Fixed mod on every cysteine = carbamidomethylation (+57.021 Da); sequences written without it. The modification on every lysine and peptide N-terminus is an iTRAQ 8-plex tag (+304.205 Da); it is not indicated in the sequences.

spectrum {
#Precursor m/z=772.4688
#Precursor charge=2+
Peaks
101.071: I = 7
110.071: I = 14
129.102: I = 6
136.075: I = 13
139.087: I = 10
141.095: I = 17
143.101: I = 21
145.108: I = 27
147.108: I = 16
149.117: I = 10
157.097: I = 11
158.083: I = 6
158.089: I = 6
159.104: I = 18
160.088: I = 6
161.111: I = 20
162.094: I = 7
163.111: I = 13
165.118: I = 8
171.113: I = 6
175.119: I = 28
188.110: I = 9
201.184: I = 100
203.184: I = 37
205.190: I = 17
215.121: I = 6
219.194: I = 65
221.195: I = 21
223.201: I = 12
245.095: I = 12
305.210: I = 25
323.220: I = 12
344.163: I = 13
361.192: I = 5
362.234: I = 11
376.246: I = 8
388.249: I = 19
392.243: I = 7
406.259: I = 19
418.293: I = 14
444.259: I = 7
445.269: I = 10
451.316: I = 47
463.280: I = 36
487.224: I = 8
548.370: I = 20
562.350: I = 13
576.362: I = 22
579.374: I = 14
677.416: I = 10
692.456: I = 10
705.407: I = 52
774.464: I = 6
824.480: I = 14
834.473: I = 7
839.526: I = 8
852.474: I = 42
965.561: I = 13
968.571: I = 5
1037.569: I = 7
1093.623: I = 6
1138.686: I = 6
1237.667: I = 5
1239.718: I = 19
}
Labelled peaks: 451.316: y1, 579.374: y2, 692.456: y3, 839.526: y4, 418.293: b1, 705.407: b4, 852.474: b5, 965.561: b6, 1093.623: b7, 562.350: y2-17, 834.473: b5-18, 824.480: a5, 101.071: imm(Q), 305.210: cleaved tag
Shortlist:
  LSEAFLQK 0.85
  LSAEFLQK 0.15
Monoisotopic mass: 1542.9231 Da
Mass error: -0.0 ppm
Intensity explained: 25%
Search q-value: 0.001
Protein match: RNA cytidine acetyltransferase (PHATRDRAFT_46516, B7G1H6)
Species: Phaeodactylum tricornutum
Precursor neutral mass: 1542.923 Da
Residues the ladder does not order: S2-A4

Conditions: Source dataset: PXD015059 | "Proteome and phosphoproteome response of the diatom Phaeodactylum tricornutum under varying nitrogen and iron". The sample was obtained from Phaeodactylum tricornutum. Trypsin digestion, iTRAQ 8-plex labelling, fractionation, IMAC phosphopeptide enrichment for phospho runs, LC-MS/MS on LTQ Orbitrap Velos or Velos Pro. The sample: material: cells. The proteins had been digested by trypsin. These spectra were measured on LTQ Orbitrap Velos.